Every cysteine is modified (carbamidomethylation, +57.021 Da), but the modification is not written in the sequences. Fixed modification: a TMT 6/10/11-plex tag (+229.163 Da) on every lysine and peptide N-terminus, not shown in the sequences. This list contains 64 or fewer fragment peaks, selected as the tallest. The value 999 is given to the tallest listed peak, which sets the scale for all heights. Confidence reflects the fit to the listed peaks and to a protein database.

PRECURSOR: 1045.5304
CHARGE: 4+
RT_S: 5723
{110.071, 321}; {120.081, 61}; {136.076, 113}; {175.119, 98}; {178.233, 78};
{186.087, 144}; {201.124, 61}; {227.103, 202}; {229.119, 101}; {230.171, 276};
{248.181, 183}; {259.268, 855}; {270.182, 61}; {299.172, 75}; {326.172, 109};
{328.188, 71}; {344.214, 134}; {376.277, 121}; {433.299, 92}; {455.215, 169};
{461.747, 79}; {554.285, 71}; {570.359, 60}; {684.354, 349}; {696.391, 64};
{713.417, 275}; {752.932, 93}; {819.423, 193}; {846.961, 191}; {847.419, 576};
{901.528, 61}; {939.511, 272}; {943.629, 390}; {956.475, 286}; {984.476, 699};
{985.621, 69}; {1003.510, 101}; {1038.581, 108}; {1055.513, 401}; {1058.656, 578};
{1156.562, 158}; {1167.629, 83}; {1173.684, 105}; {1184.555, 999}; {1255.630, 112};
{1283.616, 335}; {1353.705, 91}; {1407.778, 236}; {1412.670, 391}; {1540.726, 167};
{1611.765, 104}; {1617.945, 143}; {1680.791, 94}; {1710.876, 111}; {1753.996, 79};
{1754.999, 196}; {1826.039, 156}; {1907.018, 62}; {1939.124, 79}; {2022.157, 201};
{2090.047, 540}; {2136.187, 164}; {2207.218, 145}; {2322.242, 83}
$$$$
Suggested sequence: NPENYHAEVEQASFGTGVLVDGLDFSDDKLLQGR, 0.99
Modifications: only the fixed ones | Molecular formula: C178[13C]8H286N46[15N]2O61 | Monoisotopic mass: 4178.0962 Da | Error: -0.9 ppm | Explained intensity: 63% | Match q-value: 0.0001 | From protein: Catalase X (katX, P94377) | Protein's organism: Bacillus subtilis | Residues the ladder does not order: P2-N4, S13-F14, G15-L19, V20-D21, G22-D24, F25-S26, K29-G33
Peaks accounted for: b8 1184.555, b6 984.476, y7 1058.656, b5 847.419, b7 1055.513, b10 1412.670, y6 943.629, b4 684.354, b9 1283.616, H immonium 110.071, a6 956.475, tag ion 230.171, y10 1407.778, int PE 227.103, a5 819.423, y13++ 846.961, b11 1540.726, a8 1156.562, int QG 186.087, b1 344.214, Y immonium 136.076, a9 1255.630, y8 1173.684, b12 1611.765, int EV 229.119, y1 175.119, b13-H2O 1680.791, y20++ 1167.629, int LQG 299.172, int LVD 328.188, y15 1907.018, F immonium 120.081, int EV-CO 201.124, int GVL 270.182

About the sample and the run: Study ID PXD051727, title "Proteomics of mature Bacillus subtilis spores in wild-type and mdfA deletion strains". The sample originates from Bacillus subtilis PY79. The sample: strain: PY79; material: mature spores; extract: high pH reversed-phase peptide fraction; fraction: 3. The digesting enzyme was trypsin. The mass spectrometer was Orbitrap Fusion.